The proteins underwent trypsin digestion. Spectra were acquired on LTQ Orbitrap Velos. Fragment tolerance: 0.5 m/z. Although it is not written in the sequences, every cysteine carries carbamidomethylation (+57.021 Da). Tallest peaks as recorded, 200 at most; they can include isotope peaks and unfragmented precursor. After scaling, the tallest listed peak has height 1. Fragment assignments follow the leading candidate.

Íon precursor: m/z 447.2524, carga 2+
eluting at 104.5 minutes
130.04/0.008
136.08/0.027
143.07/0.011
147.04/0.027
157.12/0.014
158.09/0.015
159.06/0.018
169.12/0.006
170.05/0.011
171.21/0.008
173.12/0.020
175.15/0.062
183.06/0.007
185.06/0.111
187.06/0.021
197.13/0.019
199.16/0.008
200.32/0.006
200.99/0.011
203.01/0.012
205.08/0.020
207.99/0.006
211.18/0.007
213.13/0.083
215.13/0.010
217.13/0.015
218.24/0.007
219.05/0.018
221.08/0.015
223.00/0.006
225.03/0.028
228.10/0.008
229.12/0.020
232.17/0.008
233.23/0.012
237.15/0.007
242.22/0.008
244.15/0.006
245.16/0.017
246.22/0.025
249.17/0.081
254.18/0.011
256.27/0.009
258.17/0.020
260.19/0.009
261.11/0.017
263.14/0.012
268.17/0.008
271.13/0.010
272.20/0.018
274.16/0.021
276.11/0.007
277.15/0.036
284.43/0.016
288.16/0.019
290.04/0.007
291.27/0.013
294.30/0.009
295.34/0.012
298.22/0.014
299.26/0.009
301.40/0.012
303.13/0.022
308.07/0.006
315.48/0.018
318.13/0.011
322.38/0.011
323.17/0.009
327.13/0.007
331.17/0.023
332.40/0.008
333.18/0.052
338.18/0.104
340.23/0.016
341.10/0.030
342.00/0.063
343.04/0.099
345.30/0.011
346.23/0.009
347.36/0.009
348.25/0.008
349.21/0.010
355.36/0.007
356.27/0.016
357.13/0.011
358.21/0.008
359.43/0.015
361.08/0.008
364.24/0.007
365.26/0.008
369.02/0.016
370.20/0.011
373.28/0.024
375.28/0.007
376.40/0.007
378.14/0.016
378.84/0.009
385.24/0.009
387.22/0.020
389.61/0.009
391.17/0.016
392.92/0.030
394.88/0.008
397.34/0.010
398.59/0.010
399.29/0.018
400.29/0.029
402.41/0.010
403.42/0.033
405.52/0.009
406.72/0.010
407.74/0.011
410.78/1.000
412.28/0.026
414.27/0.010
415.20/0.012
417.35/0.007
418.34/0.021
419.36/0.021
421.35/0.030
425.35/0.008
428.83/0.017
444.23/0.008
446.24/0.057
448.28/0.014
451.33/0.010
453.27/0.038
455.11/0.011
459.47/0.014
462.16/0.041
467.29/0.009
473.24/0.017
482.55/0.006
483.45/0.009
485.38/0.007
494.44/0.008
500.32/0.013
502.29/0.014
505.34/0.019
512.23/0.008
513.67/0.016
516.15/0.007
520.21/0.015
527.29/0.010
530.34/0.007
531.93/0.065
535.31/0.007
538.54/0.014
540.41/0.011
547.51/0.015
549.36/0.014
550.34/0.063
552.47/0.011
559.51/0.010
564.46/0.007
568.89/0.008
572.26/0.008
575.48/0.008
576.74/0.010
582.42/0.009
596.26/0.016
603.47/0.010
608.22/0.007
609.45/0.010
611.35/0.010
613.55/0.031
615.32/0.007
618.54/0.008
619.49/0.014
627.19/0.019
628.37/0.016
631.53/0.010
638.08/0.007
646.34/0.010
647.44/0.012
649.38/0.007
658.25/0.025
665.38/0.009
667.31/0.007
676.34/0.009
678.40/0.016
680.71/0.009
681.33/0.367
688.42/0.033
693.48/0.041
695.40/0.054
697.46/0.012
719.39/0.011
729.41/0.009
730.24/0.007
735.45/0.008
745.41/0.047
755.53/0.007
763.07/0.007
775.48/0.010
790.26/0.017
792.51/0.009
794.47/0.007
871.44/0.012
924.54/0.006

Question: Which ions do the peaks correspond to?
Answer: 175.15 is y(1) +R | 274.16 is y(2) +V | 421.35 is y(3) +F | 550.34 is y(4) +E | 681.33 is y(5) +M | 213.13 is b(2) +VI | 185.06 is a(2)

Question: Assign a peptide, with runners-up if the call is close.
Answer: VIMEFVR, probability 99%